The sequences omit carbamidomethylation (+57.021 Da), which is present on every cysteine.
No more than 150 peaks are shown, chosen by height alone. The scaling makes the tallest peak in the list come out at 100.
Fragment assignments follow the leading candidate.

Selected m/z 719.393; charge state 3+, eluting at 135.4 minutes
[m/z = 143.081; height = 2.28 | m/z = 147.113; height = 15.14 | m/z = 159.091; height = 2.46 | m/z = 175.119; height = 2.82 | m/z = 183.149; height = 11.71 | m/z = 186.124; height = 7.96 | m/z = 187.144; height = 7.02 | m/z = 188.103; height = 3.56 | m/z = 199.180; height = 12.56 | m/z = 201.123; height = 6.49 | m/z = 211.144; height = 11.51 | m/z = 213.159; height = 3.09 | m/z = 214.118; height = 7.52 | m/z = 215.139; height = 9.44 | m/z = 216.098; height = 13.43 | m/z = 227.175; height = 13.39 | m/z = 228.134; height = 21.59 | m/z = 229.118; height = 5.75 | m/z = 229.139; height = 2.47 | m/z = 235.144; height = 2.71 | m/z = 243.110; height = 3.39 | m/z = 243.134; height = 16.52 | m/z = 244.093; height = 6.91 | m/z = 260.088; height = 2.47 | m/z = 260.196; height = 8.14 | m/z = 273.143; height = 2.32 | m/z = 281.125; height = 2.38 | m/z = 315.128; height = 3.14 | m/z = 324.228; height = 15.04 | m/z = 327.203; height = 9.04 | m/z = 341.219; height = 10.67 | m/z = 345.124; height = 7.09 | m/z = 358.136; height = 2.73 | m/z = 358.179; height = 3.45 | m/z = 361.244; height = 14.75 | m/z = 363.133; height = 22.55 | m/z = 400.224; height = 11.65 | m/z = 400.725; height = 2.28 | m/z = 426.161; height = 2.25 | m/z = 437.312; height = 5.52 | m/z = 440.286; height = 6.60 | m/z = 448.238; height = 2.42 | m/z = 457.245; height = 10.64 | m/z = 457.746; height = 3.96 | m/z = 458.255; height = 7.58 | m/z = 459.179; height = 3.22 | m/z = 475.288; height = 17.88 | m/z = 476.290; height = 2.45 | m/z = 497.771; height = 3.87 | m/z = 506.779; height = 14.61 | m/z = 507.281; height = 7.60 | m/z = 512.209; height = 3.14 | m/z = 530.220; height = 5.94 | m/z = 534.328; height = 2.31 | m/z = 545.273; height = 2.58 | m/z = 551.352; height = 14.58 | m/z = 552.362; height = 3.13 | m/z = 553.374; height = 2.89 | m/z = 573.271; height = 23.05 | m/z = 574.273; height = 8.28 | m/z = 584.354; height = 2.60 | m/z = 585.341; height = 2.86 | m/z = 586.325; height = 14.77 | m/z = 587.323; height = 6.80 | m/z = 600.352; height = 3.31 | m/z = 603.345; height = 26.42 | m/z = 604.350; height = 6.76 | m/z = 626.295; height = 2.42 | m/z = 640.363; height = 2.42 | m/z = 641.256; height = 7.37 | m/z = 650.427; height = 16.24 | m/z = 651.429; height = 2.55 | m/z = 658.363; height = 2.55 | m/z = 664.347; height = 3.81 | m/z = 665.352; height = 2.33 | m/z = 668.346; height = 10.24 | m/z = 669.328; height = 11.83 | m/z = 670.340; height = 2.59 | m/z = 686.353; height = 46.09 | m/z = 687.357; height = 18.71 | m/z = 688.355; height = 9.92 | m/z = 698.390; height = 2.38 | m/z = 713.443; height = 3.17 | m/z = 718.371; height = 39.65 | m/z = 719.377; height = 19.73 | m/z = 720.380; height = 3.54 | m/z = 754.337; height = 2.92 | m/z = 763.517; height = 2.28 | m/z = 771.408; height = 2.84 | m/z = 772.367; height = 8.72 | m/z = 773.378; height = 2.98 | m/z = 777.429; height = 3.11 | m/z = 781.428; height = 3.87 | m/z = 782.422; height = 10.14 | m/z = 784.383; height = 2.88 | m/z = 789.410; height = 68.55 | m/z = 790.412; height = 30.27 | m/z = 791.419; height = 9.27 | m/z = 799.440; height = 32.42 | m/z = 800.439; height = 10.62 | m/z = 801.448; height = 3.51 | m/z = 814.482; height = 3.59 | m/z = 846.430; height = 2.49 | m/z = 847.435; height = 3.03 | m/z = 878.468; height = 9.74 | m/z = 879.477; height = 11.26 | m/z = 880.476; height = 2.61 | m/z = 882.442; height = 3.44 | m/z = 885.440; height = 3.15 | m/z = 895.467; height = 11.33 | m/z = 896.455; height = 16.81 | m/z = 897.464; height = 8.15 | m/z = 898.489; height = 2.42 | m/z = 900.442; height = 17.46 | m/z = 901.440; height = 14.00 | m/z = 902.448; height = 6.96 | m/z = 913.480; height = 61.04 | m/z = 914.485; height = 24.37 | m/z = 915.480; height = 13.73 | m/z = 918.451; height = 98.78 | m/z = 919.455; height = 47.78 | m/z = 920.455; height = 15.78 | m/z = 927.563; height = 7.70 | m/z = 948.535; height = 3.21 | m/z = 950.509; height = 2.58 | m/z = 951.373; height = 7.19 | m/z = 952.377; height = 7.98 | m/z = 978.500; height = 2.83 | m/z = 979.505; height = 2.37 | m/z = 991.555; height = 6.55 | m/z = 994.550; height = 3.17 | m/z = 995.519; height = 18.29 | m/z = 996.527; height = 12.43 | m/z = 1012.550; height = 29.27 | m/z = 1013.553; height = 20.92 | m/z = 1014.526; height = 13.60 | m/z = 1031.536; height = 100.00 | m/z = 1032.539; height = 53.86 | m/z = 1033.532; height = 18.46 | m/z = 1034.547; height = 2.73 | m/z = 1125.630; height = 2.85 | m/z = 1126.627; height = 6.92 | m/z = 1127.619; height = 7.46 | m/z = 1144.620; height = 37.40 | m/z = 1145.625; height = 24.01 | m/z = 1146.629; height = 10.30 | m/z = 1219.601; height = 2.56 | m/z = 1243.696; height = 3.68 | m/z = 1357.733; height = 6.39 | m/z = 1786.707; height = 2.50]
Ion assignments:
  1031.536 y9
  918.451 y8
  789.410 y7
  913.480 b8
  1032.539 y9 13C
  919.455 y8 13C
  686.353 b6
  1144.620 y10
  799.440 b7
  790.412 y7 13C
  1012.550 b9
  603.345 y5
  914.485 b8 13C
  1145.625 y10 13C
  573.271 b5
  363.133 b3
  228.134 internal IN
  1013.553 b9 13C
  687.357 b6 13C
  995.519 b9-NH3
  475.288 y4
  900.442 y8-H2O
  896.455 b8-NH3
  243.134 internal LE
  650.427 internal PILINV
  920.455 y8 13C2
  147.113 y1
  324.228 internal PIL
  586.325 y5-NH3
  361.244 y3
  551.352 internal PILIN
  901.440 y8-H2O 13C
  216.098 b2
  227.175 internal IL
  199.180 internal IL-CO
  996.527 b9-NH3 13C
  669.328 b6-NH3
  183.149 internal PI-CO
  211.144 internal PI
  895.467 b8-H2O
  341.219 internal LIN
  800.439 b7 13C
  1146.629 y10 13C2
  668.346 b6-H2O
  688.355 b6 13C2
  215.139 internal TL
  791.419 y7 13C2
  327.203 internal INV
  574.273 b5 13C
  897.464 b8-NH3 13C
  260.196 y2
  186.124 internal NV-CO
  214.118 internal NV
  345.124 b3-H2O
  187.144 internal TL-CO
  902.448 y8-H2O 13C2
  244.093 internal DQ
  587.323 y5-NH3 13C
  604.350 y5 13C
  440.286 internal LINV
  1357.733 y12
  437.312 internal PILI
  781.428 b7-H2O
  1243.696 y11
  188.103 a2
  801.448 b7 13C2
  358.179 internal M[Oxidation]PI
  243.110 internal QN
  315.128 internal ADQ
  213.159 internal VL
  585.341 y5-H2O
  1125.630 b10
  358.136 internal DQN
  545.273 a5
  651.429 internal PILINV 13C
  658.363 a6
  229.139 internal IN 13C
  476.290 y4 13C
First choice: NTM[Oxidation]PILINVLLEADQNTLK
Estimated confidence: 99%
Molecular formula: C94H162N24O31S
Monoisotopic mass: 2155.1559 Da
Bond coverage: 15 of 18
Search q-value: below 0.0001
Species: Bdellovibrio bacteriovorus

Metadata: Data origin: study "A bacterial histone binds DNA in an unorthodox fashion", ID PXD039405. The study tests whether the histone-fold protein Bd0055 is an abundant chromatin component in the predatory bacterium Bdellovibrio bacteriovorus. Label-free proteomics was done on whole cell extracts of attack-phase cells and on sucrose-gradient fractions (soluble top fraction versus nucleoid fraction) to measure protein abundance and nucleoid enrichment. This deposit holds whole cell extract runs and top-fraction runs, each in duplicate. The sample: organism: Bdellovibrio bacteriovorus; material: cells; extract: whole cell extract; method: Q Exactive, HCD, 120 min gradient. Cleavage enzyme: trypsin. The method of fragmentation was HCD.